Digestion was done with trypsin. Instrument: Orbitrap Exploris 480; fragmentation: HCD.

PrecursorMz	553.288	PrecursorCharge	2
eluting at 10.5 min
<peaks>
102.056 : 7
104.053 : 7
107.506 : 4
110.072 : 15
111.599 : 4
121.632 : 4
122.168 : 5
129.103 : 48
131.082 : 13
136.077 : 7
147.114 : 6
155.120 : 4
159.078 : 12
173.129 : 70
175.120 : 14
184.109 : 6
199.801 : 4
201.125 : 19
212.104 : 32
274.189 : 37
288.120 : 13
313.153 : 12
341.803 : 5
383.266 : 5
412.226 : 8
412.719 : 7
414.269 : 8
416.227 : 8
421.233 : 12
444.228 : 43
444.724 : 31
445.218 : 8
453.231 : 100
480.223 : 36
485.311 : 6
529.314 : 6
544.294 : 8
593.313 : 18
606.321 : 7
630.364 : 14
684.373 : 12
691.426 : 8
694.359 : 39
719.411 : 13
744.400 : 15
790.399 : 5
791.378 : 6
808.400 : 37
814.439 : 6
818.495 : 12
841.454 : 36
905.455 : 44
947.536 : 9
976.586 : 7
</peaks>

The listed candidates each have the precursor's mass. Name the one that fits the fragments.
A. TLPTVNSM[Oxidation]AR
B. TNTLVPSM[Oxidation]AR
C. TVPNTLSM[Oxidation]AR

C

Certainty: 99%
Fragment ions: y_8(2+) = 453.23, a_2 = 173.13, y_8 = 905.46, y_8-H2O(2+) = 444.23, y_6 = 694.36, y_7 = 808.40, y_8-CH4SO = 841.45, y_4 = 480.22, int. PN = 212.10, y_8-NH3(2+) = 444.72, b_2 = 201.13, y_5 = 593.31, y_7-CH4SO = 744.40, y_1 = 175.12, y_6-CH4SO = 630.36, int. PNT = 313.15, y_8-CH4SO(2+) = 421.23, b_4 = 412.23, y_4-CH4SO = 416.23, Imm-M = 104.05, y_7-NH3 = 791.38, int. PN-CO = 184.11, y_5-CH4SO = 529.31, y_7-H2O = 790.40